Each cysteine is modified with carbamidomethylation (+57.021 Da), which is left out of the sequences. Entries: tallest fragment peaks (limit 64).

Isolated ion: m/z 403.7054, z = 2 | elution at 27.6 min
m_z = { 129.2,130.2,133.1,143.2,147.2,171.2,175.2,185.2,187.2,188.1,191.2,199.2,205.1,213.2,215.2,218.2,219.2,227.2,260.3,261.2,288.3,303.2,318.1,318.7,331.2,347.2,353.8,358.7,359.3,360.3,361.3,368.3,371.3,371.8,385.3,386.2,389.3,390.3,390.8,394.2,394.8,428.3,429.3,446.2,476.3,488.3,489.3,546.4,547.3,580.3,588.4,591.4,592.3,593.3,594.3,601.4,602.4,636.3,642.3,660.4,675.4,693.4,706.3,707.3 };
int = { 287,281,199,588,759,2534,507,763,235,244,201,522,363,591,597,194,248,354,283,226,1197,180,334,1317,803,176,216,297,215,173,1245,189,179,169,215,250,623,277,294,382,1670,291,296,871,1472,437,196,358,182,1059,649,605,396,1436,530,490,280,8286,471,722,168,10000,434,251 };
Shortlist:
  LGCDTLK | very strong, 99%
PTMs: only the fixed ones | Formula: C33H59N9O12S | Monoisotopic mass: 805.4004 Da | Precursor mass error: -5.1 ppm | Intensity explained: 63% | Bonds covered: 6 of 6 | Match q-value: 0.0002 | Protein: GH16 domain-containing protein (AB1Y20_003071, A0AB34JCJ9) | Organism: Prymnesium parvum
Explained peaks:
147.2: y1
260.3: y2
361.3: y3
476.3: y4
636.3: y5
318.7: y5 2+
693.4: y6
171.2: b2
331.2: b3
446.2: b4
660.4: b6
675.4: y6-H2O
428.3: b4-H2O
642.3: b6-H2O
143.2: a2
303.2: a3
394.8: precursor-H2O 2+

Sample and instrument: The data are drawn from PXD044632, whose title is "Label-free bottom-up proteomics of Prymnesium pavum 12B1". The sample material stems from Prymnesium parvum. Recorded for this sample: strain: 12B1; material: lyophilized cell pellet; extract: tryptic peptides (urea/SDS lysate). Protein cleavage by trypsin. The peptide ions were fragmented by CID; the mass spectrometer was Orbitrap Fusion. MS2 resolution: low (0.5 m/z tolerance).